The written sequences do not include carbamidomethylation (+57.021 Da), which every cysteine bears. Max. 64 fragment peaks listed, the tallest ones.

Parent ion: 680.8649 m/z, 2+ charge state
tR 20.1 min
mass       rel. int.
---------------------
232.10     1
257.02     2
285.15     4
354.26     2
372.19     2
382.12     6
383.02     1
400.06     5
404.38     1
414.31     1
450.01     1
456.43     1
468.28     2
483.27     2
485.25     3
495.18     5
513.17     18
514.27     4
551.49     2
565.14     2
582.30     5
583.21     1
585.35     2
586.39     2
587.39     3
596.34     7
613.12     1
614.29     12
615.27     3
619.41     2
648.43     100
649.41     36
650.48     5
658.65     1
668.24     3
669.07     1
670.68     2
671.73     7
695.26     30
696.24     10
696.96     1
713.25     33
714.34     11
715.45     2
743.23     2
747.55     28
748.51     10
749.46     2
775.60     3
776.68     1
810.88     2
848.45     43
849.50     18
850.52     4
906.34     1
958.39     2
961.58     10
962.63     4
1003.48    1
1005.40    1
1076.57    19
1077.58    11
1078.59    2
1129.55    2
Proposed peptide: GAGIDVTVPFTAGR
How sure: 99%
Monoisotopic mass: 1359.7147 Da
Share of listed intensity explained: 73%
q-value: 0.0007
Protein: Catalase-peroxidase (katG, A0A168G2H1)
Observed mass: 1359.715 Da
Residues the ladder does not order: G1-V6, P9-R14
Peak assignments: y6 648.43, y7 +V 747.55, y8 +T 848.45, b6 513.17, b7 +T 614.29, b8 +V 713.25, y3-H2O 285.15, b6-H2O 495.18, b7-H2O 596.34, b8-H2O 695.26, a6 485.25, b6 isotope 514.27, b7 isotope 615.27, y6 isotope 649.41, b8-H2O isotope 696.24, b8 isotope 714.34, y7 isotope 748.51, y8 isotope 849.50

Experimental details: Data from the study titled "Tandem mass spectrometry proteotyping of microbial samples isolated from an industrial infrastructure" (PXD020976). The digest was prepared with trypsin. Mass spectrometer used: LTQ Orbitrap. Fragment m/z values are accurate only to about 0.5.